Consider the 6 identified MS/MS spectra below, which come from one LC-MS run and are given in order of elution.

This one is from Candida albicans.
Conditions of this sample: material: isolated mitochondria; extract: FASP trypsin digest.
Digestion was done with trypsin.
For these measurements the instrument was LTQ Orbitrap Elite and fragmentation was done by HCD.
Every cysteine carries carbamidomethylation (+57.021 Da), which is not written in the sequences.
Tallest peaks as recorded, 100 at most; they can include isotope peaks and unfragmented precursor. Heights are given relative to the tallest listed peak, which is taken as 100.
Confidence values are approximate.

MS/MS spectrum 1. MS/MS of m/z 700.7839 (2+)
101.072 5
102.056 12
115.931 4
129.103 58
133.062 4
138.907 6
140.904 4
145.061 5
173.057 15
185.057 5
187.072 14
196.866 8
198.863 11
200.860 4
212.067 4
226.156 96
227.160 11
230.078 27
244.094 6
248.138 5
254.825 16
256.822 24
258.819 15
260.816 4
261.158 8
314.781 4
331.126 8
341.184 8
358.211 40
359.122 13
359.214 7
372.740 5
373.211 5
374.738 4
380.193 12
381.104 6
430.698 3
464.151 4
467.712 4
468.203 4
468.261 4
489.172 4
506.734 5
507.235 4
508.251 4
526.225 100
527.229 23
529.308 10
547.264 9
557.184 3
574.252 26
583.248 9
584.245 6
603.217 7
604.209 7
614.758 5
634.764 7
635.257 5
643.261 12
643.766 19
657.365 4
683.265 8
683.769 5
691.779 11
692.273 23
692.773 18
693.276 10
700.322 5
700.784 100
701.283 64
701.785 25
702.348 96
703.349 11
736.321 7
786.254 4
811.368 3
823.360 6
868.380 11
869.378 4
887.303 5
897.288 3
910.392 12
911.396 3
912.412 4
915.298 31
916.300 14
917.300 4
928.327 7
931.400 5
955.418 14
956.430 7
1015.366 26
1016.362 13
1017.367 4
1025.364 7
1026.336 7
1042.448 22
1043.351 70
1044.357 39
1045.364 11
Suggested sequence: DGGESSGSSEQPKN with a sodium ion in place of a proton (+21.982 Da) (unlocalised) (confidence 0.90)
Protein match: Heat shock protein SSC1, mitochondrial (SSC1, P83784) | Measured neutral mass: 1399.553 Da
Annotation: 101.072 -> Imm-Q, 102.056 -> Imm-E, 133.062 -> y1, 145.061 -> a2, 173.057 -> b2, 212.067 -> b3-H2O, 230.078 -> b3, 244.094 -> int GGE, 261.158 -> y2, 331.126 -> a4, 341.184 -> y3-NH3, 358.211 -> y3, 359.122 -> b4, 359.214 -> y3 M+1, 468.261 -> y4-H2O, 614.758 -> y12²⁺, 634.764 -> b13²⁺, 643.261 -> y13²⁺, 643.766 -> y13²⁺ M+1, 691.779 -> prec-H2O²⁺, 692.273 -> prec-NH3²⁺, 692.773 -> prec-NH3²⁺ M+1, 693.276 -> prec-NH3²⁺ M+2, 700.784 -> prec²⁺, 701.283 -> prec²⁺ M+1, 701.785 -> prec²⁺ M+2, 811.368 -> y7, 868.380 -> y8, 869.378 -> y8 M+1, 887.303 -> a10, 897.288 -> b10-H2O, 915.298 -> b10, 916.300 -> b10 M+1, 917.300 -> b10 M+2, 955.418 -> y9, 956.430 -> y9 M+1, 1015.366 -> a11, 1016.362 -> a11 M+1, 1017.367 -> a11 M+2, 1026.336 -> b11-NH3, 1042.448 -> y10, 1043.351 -> b11, 1044.357 -> b11 M+1, 1045.364 -> b11 M+2

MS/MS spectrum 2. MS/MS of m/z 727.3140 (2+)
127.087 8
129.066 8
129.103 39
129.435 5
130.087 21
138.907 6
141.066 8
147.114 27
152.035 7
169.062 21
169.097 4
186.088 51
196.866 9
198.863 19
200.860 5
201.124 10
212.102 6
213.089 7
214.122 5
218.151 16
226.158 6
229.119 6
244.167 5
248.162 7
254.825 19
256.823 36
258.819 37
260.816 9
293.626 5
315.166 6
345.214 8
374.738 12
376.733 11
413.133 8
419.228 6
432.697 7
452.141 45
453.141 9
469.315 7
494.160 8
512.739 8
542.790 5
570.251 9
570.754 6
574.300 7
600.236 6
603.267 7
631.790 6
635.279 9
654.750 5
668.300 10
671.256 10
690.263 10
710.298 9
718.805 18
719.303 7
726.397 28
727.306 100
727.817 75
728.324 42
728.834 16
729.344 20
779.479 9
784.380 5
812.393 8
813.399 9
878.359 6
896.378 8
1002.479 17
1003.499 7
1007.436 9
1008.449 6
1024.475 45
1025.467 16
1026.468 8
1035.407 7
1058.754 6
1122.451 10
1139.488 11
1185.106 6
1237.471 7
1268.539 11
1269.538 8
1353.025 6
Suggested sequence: GQEDPDASAAASNAK + a sodium ion in place of a proton (+21.982 Da) (site open) (confidence 0.90)
Protein match: Eisosome protein 1 (EIS1, A0A1D8PJ10) | Measured neutral mass: 1452.613 Da
Annotation: 129.103 -> y1-H2O, 130.087 -> y1-NH3, 147.114 -> y1, 169.062 -> b2-NH3, 186.088 -> b2, 201.124 -> y2-NH3, 218.151 -> y2, 315.166 -> y3-NH3, 419.228 -> y4, 452.141 -> b4, 453.141 -> b4 M+1, 570.251 -> y12²⁺, 570.754 -> y12²⁺ M+1, 718.805 -> prec-NH3²⁺, 719.303 -> prec-NH3²⁺ M+1, 1002.479 -> y11, 1035.407 -> b11, 1122.451 -> b12, 1139.488 -> y12, 1268.539 -> y13, 1269.538 -> y13 M+1

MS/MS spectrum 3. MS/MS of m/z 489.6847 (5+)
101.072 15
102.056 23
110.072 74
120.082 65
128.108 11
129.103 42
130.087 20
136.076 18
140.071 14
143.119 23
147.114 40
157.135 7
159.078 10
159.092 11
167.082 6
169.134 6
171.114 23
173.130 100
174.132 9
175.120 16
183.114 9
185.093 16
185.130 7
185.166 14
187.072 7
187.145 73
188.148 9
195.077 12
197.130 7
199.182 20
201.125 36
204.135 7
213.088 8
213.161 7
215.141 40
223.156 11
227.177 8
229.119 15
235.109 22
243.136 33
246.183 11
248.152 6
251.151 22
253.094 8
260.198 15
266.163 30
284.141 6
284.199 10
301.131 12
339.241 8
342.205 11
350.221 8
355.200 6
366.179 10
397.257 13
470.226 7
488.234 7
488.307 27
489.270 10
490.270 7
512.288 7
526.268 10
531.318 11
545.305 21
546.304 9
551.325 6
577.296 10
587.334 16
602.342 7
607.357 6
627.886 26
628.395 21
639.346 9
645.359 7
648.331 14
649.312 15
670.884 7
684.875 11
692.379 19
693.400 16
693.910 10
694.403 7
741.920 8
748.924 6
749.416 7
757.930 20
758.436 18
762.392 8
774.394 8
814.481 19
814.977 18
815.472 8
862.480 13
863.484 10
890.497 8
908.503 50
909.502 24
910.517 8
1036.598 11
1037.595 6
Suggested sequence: SIETGLTILEVLHKPWIDHIK at M+2 (confidence 0.99)
Bonds covered: 10 of 20 | Protein match: Phosphoglycerate mutase (GPM2, Q59VM6) | Measured neutral mass: 2443.387 Da (M+2 peak)
Annotation: 102.056 -> Imm-E, 110.072 -> Imm-H, 129.103 -> y1-H2O, 130.087 -> y1-NH3, 147.114 -> y1, 159.092 -> Imm-W, 173.130 -> a2, 174.132 -> a2 M+1, 183.114 -> b2-H2O, 201.125 -> b2, 260.198 -> y2, 342.205 -> int LEV, 350.221 -> int VLH, 366.179 -> int IDH, 397.257 -> y3, 470.226 -> b5-H2O, 512.288 -> y4, 587.334 -> y9²⁺, 607.357 -> y5-H2O, 649.312 -> int PWIDH, 748.924 -> y12-H2O²⁺, 749.416 -> y12-NH3²⁺, 757.930 -> y12²⁺, 758.436 -> y12²⁺ M+1, 814.481 -> y13²⁺, 814.977 -> y13²⁺ M+1, 815.472 -> y13²⁺ M+2, 890.497 -> y7-H2O, 908.503 -> y7, 909.502 -> y7 M+1, 1036.598 -> y8, 1037.595 -> y8 M+1

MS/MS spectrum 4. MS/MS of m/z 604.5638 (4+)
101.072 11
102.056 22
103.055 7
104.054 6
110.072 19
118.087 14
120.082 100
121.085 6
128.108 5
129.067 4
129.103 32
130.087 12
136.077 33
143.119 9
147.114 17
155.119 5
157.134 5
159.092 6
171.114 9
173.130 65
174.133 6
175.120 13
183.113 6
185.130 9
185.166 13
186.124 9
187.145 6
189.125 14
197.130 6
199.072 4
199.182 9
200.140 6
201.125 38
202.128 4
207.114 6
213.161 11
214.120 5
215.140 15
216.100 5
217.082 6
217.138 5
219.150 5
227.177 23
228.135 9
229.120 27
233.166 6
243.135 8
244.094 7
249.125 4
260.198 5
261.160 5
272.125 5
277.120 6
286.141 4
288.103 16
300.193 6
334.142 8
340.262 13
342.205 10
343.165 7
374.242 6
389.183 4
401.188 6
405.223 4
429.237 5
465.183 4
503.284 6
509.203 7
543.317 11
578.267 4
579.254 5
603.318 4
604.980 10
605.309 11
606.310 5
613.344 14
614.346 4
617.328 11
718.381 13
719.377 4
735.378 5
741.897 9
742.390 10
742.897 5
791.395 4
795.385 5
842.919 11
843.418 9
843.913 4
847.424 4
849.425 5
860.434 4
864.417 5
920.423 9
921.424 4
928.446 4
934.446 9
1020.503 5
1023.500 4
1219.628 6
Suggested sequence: SIVELVGDYKDIFSETNENLK at M+2 (confidence 0.99)
Bonds covered: 12 of 20 | Protein match: V-type proton ATPase subunit (VMA6, A0A1D8PKX3) | Measured neutral mass: 2414.226 Da (M+2 peak)
Annotation: 102.056 -> Imm-E, 120.082 -> Imm-F, 121.085 -> Imm-F M+1, 129.103 -> y1-H2O, 130.087 -> y1-NH3, 136.077 -> Imm-Y, 147.114 -> y1, 173.130 -> a2, 174.133 -> a2 M+1, 183.113 -> b2-H2O, 201.125 -> b2, 202.128 -> b2 M+1, 260.198 -> y2, 272.125 -> int VGD, 300.193 -> b3, 342.205 -> int IVE, 374.242 -> y3, 429.237 -> b4, 503.284 -> y4, 617.328 -> y5, 718.381 -> y6, 847.424 -> y7, 934.446 -> y8, 1020.503 -> b18²⁺, 1219.628 -> b11

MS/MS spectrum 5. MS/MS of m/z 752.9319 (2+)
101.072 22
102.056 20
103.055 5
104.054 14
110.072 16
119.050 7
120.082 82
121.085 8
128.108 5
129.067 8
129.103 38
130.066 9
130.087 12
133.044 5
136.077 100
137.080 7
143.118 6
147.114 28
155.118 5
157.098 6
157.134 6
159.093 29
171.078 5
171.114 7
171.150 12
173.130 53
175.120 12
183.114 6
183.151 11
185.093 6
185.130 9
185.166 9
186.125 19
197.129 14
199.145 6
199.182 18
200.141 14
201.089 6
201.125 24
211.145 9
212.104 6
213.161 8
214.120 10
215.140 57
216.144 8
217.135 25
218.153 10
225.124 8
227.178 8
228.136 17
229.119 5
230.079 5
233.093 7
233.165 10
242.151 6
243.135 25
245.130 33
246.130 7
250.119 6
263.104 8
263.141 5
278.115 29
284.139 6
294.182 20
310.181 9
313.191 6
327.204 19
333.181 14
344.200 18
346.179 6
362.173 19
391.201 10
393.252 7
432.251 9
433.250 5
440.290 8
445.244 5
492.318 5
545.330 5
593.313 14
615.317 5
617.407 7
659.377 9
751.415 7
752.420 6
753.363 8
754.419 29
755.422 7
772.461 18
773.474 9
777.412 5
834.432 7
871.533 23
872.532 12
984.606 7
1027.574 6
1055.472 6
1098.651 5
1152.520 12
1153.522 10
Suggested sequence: EIYNIVINLVDAK at M+1 (confidence 0.99)
Bonds covered: 11 of 12 | Protein match: Pex8p (PEX8, A0A1D8PJT4) | Measured neutral mass: 1503.849 Da (M+1 peak)
Annotation: 102.056 -> a1, 129.103 -> y1-H2O, 130.087 -> y1-NH3, 136.077 -> Imm-Y, 137.080 -> Imm-Y M+1, 147.114 -> y1, 200.141 -> y2-H2O, 201.125 -> y2-NH3, 215.140 -> a2, 216.144 -> a2 M+1, 218.153 -> y2, 225.124 -> b2-H2O, 243.135 -> b2, 327.204 -> int NIV, 333.181 -> y3, 391.201 -> int IYN, 432.251 -> y4, 433.250 -> y4 M+1, 440.290 -> int NIVI, 545.330 -> y5, 615.317 -> b5-H2O, 659.377 -> y6, 772.461 -> y7, 871.533 -> y8, 872.532 -> y8 M+1, 984.606 -> y9, 1098.651 -> y10

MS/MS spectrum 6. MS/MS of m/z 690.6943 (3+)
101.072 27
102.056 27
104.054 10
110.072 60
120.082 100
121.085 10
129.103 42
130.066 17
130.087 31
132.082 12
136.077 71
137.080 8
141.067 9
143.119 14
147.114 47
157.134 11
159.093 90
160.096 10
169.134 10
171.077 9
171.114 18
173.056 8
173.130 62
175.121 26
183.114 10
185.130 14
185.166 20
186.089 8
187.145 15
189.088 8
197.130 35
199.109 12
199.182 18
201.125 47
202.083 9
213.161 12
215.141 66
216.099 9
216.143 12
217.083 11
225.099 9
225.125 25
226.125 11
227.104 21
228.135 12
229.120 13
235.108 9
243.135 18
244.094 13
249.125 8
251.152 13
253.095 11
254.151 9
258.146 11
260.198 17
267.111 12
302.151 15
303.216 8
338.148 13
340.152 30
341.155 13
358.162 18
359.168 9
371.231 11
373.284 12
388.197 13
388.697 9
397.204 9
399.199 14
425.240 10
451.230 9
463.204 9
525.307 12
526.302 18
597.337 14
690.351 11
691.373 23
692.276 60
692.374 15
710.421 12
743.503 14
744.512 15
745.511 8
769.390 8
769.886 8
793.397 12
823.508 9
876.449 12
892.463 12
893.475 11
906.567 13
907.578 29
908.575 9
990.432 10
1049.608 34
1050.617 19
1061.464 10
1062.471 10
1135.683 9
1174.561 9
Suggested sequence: IGSNWFEWPEIIAHEIK at M+1 (confidence 0.98)
Bonds covered: 9 of 16 | Protein match: Skg3/CAF120-like PH-like domain-containing protein (CAALFM_C203020CA, Q5A0L2) | Measured neutral mass: 2069.061 Da (M+1 peak)
Annotation: 102.056 -> Imm-E, 110.072 -> Imm-H, 120.082 -> Imm-F, 121.085 -> Imm-F M+1, 129.103 -> y1-H2O, 130.087 -> y1-NH3, 143.119 -> a2, 147.114 -> y1, 159.093 -> Imm-W, 160.096 -> Imm-W M+1, 171.114 -> b2, 258.146 -> b3, 260.198 -> y2, 338.148 -> int AHE, 371.231 -> y3-H2O, 451.230 -> int IAHE, 463.204 -> int WFE, 525.307 -> y9²⁺, 526.302 -> y4, 597.337 -> y5, 710.421 -> y6, 823.508 -> y7, 1049.608 -> y9, 1050.617 -> y9 M+1